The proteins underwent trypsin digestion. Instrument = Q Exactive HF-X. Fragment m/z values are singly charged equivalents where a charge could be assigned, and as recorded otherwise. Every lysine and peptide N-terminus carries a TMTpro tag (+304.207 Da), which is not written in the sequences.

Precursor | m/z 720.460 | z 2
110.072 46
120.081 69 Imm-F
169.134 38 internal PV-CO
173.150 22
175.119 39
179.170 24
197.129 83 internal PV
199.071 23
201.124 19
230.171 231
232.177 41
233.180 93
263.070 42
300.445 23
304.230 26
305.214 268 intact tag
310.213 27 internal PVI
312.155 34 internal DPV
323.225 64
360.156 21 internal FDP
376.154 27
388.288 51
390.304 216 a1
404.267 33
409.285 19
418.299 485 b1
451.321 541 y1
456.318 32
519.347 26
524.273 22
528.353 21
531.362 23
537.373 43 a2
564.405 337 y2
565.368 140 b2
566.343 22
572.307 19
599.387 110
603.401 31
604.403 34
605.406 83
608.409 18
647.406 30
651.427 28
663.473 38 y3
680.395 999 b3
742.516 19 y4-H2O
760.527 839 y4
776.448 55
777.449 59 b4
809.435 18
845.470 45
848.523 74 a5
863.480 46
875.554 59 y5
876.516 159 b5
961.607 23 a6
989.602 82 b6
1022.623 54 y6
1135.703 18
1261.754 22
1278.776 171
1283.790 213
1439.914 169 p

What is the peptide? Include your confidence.
1. LFDPVIK, very strong, 99%

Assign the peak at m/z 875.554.
m/z 875.554, ion y5, the last 5 residues (DPVIK), charge 1+.

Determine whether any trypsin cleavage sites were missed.
No, none.

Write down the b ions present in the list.
b1, b2, b3, b4, b5 and b6.